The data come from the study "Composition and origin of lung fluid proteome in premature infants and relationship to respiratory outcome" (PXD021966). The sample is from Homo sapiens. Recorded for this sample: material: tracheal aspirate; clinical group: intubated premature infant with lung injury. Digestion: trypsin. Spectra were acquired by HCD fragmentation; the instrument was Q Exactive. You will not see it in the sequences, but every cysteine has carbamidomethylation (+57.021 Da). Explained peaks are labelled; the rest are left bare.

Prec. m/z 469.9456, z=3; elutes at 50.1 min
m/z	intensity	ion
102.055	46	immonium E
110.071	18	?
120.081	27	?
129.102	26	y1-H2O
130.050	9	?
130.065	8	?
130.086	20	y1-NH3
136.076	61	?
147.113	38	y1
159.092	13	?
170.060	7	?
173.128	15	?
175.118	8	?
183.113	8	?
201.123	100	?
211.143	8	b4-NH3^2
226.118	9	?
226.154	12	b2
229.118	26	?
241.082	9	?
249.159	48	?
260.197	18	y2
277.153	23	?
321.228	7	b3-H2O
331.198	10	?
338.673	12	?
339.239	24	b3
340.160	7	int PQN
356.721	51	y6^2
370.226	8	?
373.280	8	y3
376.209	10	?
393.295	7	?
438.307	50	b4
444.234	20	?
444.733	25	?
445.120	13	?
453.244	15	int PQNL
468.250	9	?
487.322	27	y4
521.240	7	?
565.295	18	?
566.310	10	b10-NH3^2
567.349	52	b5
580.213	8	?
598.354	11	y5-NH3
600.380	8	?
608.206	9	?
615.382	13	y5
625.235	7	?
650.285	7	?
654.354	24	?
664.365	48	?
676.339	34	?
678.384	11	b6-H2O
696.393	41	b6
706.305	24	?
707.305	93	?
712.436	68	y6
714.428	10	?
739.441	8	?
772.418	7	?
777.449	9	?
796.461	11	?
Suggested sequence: KPLVEEPQNLIK, confident
Modified residues: none
Calculated mass: 1406.8133 Da
Precursor mass error: +1.2 ppm
Explained intensity: 40%
Bonds covered: 10 of 11
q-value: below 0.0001
From protein: Albumin (ALB, P02768)
Residues: 402-413
Cleavage: one end was not made by the enzyme
Stretches of unproven order: K1-P2